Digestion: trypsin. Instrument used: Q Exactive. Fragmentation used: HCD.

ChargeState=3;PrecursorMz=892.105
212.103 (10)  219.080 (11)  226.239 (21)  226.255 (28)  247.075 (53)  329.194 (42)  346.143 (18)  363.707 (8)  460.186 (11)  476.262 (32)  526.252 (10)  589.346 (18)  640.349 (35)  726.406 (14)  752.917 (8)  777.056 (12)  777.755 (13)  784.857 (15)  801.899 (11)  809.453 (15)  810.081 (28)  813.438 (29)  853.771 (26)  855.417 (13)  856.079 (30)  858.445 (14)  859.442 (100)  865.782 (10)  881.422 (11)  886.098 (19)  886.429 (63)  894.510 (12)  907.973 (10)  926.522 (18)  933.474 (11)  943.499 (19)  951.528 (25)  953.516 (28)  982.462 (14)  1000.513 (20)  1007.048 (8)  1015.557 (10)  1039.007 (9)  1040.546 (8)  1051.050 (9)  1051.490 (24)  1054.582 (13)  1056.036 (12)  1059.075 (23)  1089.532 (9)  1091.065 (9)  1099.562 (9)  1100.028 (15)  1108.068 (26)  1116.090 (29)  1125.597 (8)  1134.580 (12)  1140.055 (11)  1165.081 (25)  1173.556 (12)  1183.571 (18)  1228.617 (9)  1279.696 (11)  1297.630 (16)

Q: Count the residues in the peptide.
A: Number of residues: 23.

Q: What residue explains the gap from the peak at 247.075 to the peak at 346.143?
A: Here the gap is 99.068, a match for valine (V) with its residue mass of 99.068.

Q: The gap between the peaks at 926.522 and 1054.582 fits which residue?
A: The two peaks differ by 128.060; this matches glutamine (Q), residue mass 128.059.

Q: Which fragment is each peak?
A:
y3 +PGR 329.194
y4 +F 476.262
y5 +L 589.346
y6 +H 726.406
y6 2+ 363.707
y7 +S 813.438
y8 +L 926.522
y9 +Q 1054.582
y11 +PQ 1279.696
y11 2+ 640.349
y13 2+ +RS(+79.97) 801.899
y14 2+ +L 858.445
y15 2+ +V 907.973
y16 2+ +A 943.499
y17 2+ +N 1000.513
y19 2+ +SQ 1108.068
y20 2+ +N 1165.081
y20 3+ 777.056
y21 3+ +V 810.081
b2 +MD 247.075
b3 +V 346.143
b4 +N 460.186
b11 1228.617
b19 2+ 1100.028
b20 2+ +F 1173.556
y13-H3PO4 2+ 752.917
y14-H3PO4 2+ 809.453
y16-H3PO4 2+ 894.510
y17-H3PO4 2+ 951.528
y18-H3PO4 2+ 1015.557
y18-NH3 2+ 1056.036
y19-H3PO4 2+ 1059.075
y20-H3PO4 2+ 1116.090
b12-H3PO4 1297.630
a2 219.080
precursor-H3PO4 3+ 859.442
precursor-H2O 3+ 886.098
precursor-NH3 3+ 886.429

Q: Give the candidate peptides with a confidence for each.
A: MDVNSQNAVLRS(+79.97)PQQLSHLFPGR (0.99)